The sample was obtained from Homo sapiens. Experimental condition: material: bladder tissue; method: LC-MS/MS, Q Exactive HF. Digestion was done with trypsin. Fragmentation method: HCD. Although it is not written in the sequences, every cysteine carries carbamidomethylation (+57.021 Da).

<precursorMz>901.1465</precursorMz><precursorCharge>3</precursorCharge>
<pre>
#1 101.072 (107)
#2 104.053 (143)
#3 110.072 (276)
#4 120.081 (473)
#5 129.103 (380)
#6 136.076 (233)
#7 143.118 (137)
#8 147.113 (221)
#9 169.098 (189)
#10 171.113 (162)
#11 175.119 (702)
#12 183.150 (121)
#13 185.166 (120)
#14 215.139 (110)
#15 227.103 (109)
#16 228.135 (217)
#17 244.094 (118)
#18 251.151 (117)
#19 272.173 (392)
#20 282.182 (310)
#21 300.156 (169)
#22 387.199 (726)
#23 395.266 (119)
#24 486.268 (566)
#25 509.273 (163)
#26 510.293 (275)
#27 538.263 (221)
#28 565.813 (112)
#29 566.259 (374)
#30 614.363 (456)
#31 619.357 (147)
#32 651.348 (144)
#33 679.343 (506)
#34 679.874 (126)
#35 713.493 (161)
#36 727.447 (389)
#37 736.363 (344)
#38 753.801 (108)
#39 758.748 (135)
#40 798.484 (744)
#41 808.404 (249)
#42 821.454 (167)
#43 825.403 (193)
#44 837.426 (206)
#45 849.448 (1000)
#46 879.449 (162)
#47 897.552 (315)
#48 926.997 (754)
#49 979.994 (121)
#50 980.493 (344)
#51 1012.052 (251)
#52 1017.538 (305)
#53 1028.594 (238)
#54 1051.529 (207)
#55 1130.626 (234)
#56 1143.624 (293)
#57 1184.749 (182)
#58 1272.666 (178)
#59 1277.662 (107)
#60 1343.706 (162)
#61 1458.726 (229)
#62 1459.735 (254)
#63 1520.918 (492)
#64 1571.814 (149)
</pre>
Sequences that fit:
1. VAEEHLGIPALLDAEDMVALKVPDR (99%)
Modifications: none | Formula: C119H197N31O38S | Calculated mass: 2700.4157 Da | Precursor mass error: +0.7 ppm | Backbone bonds with an ion: 20 of 24 | Protein match: MICAL-like protein 2 (MICALL2, Q8IY33)
Interpreted peaks: 175.119 y1, 387.199 y3, 486.268 y4, 614.363 y5, 727.447 y6, 798.484 y7, 897.552 y8, 1028.594 y9, 1143.624 y10, 1272.666 y11, 1343.706 y12, 1458.726 y13, 1571.814 y14, 926.997 y17++, 1012.052 y19++, 171.113 b2, 300.156 b3, 566.259 b5, 679.343 b6, 736.363 b7, 849.448 b8, 1017.538 b10, 509.273 b10++, 1130.626 b11, 565.813 b11++, 679.874 b13++, 837.426 b16++, 143.118 a2, 538.263 a5, 651.348 a6, 821.454 a8, 169.098 internal-PA, 251.151 internal-HL, 282.182 internal-IPA, 395.266 internal-IPAL, 510.293 internal-PALLD, 104.053 imm. M, 110.072 imm. H, 1459.735 y13 isotope